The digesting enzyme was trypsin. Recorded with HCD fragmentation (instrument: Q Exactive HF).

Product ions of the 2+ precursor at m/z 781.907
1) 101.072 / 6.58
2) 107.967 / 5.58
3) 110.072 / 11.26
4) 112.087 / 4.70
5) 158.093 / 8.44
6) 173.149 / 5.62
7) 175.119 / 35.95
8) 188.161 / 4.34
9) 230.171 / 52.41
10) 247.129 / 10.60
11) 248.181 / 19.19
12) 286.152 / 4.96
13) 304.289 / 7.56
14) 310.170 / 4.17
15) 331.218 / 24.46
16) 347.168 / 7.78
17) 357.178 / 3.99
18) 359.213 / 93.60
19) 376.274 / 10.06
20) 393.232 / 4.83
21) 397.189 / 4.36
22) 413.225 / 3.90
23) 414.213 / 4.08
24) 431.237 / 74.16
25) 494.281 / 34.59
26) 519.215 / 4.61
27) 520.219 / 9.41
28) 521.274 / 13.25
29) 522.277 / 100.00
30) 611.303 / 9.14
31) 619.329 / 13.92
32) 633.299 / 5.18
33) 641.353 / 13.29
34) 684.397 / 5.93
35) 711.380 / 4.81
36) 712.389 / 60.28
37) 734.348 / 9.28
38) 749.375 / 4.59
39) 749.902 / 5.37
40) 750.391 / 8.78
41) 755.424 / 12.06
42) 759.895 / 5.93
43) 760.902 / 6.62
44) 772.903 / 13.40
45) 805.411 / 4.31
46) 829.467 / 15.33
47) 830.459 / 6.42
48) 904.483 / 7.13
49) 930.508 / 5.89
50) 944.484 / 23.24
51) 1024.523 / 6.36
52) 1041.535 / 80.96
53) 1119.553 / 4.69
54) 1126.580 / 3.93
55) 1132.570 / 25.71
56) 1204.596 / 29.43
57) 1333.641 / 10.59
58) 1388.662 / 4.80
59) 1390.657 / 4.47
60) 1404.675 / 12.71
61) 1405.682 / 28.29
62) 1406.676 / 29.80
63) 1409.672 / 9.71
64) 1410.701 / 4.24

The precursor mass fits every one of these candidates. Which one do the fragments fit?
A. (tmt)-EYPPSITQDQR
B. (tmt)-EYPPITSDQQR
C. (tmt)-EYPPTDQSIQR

The answer is (tmt)-EYPPITSDQQR, option B. A count of matched b and y ions gives 9 for A, 14 for B and 9 for C.

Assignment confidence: 99%
Peak assignments: immonium Q (101.072) | immonium R-NH3 (112.087) | y1-NH3 (158.093) | y1 (175.119) | cleaved tag (230.171) | y2-NH3 (286.152) | a1 (331.218) | b1 (359.213) | y3-H2O (413.225) | y3-NH3 (414.213) | y3 (431.237) | a2 (494.281) | y9(2+) (521.274) | b2 (522.277) | internal PPITSD (611.303) | b3 (619.329) | y5 (633.299) | y6 (734.348) | precursor-H2O(2+) (772.903) | b5 (829.467) | b6 (930.508) | y8 (944.484) | y9 (1041.535) | b8 (1132.570) | y10 (1204.596)